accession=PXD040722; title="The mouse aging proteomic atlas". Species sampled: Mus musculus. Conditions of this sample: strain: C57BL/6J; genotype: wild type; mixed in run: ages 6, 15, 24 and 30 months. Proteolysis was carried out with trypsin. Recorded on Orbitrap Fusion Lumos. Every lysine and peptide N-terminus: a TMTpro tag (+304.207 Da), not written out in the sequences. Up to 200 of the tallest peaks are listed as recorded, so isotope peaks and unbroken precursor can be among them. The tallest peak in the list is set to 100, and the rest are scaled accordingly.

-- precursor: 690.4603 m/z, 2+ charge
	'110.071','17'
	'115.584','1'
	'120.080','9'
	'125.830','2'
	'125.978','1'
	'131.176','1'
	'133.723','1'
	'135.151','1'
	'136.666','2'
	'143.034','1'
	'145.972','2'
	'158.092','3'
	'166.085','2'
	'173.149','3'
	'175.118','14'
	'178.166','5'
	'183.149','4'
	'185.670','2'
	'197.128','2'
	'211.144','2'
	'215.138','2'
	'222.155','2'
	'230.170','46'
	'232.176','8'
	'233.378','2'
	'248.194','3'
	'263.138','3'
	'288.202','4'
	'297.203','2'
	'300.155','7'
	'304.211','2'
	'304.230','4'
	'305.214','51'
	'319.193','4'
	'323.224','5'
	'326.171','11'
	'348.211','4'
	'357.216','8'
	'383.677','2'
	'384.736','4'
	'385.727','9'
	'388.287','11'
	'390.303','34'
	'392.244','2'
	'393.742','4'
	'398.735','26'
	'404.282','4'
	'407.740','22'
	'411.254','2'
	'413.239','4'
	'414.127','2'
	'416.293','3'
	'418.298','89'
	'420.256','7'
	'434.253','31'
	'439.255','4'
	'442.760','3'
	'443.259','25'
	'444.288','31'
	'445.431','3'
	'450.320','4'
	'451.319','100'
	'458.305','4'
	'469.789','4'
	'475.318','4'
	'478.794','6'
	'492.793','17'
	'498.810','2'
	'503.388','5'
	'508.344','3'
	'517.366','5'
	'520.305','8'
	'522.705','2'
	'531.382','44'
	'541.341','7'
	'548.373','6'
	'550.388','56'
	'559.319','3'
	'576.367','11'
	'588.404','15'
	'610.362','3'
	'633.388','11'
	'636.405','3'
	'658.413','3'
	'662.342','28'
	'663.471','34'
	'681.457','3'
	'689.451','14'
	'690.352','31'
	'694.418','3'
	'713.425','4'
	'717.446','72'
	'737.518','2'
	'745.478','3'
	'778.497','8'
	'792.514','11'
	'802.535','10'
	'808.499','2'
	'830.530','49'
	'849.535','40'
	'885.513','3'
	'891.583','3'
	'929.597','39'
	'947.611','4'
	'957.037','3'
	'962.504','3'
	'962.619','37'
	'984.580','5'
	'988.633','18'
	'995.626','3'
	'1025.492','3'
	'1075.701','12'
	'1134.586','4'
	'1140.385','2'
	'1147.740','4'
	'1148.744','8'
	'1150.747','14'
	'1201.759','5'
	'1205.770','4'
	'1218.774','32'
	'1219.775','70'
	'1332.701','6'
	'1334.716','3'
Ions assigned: y1 +K 451.32, y2 +V 550.39, y3 +I 663.47, y4 +E 792.51, y5 +G 849.54, y6 +L 962.62, b1 +L 418.30, b2 +L 531.38, b3 +G 588.40, b4 +E 717.45, b5 +I 830.53, b6 +V 929.60, a1 390.30, a2 503.39, a4 689.45, a5 802.54, precursor-H2O++ 681.46, LGE internal 300.16, LGEI internal 413.24, whole tag 305.21, reporter 135.15
Assignment: LLGEIVK
P(correct): 90%
Not ruled out: ILGELVK (confidence 10%)
These differ only by I and L, which have the same mass.
Elemental formula: C52[13C]14H116N10[15N]4O16 | Monoisotopic mass: 1378.9045 Da | Mass error: +1.1 ppm | Cleavages seen: 6 of 6 | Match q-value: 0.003